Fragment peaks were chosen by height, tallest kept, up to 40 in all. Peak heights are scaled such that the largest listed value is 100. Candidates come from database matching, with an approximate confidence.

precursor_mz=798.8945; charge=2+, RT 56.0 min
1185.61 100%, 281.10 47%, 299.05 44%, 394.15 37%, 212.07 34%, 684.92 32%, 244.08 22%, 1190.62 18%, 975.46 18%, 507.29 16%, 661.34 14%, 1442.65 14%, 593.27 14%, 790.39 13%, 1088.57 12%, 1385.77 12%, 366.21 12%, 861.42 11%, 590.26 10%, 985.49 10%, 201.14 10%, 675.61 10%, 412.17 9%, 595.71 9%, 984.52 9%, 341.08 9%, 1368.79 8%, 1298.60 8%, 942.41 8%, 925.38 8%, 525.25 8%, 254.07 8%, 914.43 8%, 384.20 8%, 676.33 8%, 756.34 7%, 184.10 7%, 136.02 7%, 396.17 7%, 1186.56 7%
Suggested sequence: [+57.0215]-PGSLPLNAEAC[+57.0215]WPK (75%) or something else (25%)
Precursor neutral mass: 1595.774 Da
Assignments: y10 at 1185.61 | b3-H2O at 281.10 | b3 at 299.05 | b4-H2O at 394.15 | b2 at 212.07 | y2 at 244.08 | y8 at 975.46 | y5 at 661.34 | y13 at 1442.65 | y10++ at 593.27 | y9 at 1088.57 | y12 at 1385.77 | y7 at 861.42 | y4 at 590.26 | b4 at 412.17 | y11 at 1298.60 | a4 at 384.20 | a2 at 184.10 | y10 isotope at 1186.56

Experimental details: The analysed material came from Homo sapiens. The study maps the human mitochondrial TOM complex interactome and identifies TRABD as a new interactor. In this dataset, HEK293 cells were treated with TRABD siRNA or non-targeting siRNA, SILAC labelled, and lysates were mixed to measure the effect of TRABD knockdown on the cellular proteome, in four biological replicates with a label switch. SILAC-labelled HEK293 Flp-In T-REx cells, siRNA knockdown for 72 h, equal lysate amounts mixed, urea lysis, reduction/alkylation, tryptic in-solution digestion; Vanquish Neo UHPLC coupled to Orbitrap Ascend Tribrid. Sample conditions: strain: HEK293 Flp-In T-REx; material: whole cell lysate; medium: SILAC DMEM high glucose with 10% dialyzed FBS; time: 72 h after siRNA transfection; silac mix: TRABD siRNA versus non-targeting siRNA. The protease here was trypsin. MS2 spectra: HCD, acquired on Orbitrap Ascend. MS2 resolution: low (0.5 m/z tolerance).